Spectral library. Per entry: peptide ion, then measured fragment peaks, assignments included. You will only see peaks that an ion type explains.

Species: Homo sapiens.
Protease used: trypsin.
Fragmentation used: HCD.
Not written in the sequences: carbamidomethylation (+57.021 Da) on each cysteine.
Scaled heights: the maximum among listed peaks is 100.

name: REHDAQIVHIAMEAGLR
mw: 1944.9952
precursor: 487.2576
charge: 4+
msms:
  110.072: 40  # H immonium
  175.119: 6  # y1
  185.166: 33  # IV-CO internal
  212.109: 7  # b3++
  213.161: 21  # IV internal
  269.623: 36  # b4++
  305.142: 22  # b5++
  345.225: 18  # y3
  362.855: 36  # b9+++
  369.171: 31  # b6++
  400.551: 17  # b10+++
  416.262: 44  # y4
  423.213: 7  # b3
  424.228: 47  # b11+++
  425.714: 37  # b7++
  475.248: 9  # b8++
  483.002: 32  # prec-NH3++++
  483.257: 6  # prec-NH3++++ M+1
  499.270: 9  # y9++
  538.240: 7  # b4
  543.779: 100  # b9++
  545.307: 39  # y5
  600.318: 6  # b10++
  635.834: 23  # b11++
  660.372: 6  # y12-H2O++
  660.864: 20  # y12-NH3++
  676.346: 76  # y6
  704.893: 17  # y13++
  747.385: 66  # y7
  762.404: 7  # y14++
  860.470: 15  # y8
  949.490: 29  # b8
P(correct): 99%

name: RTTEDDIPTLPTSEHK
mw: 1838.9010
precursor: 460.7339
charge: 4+
msms:
  110.072: 4  # H immonium
  129.103: 3  # y1-H2O
  130.087: 2  # y1-NH3
  147.113: 3  # y1
  171.113: 9  # PT-CO internal
  181.098: 18  # PT-H2O internal
  199.108: 13  # PT internal
  231.062: 2  # DD internal
  258.157: 1  # b2
  266.162: 3  # y2-H2O
  284.173: 7  # y2
  294.182: 11  # IPT-H2O internal
  312.193: 5  # IPT internal
  337.183: 8  # y9+++
  340.673: 2  # y6-H2O++
  341.197: 2  # b3-H2O
  349.678: 6  # y6++
  359.205: 4  # b3
  406.221: 2  # y7++
  415.183: 2  # PTSE internal
  488.248: 8  # b4
  496.266: 3  # y9-H2O++
  500.248: 5  # y4
  505.271: 24  # y9++
  552.243: 4  # PTSEH internal
  601.296: 3  # y5
  603.276: 11  # b5
  680.338: 6  # y6-H2O
  698.349: 39  # y6
  700.291: 3  # b6-H2O
  701.275: 4  # b6-NH3
  718.303: 100  # b6
  793.418: 2  # y7-H2O
  811.434: 10  # y7
  831.388: 6  # b7
  894.475: 1  # y8-H2O
  912.482: 7  # y8
  1009.534: 1  # y9
P(correct): 99%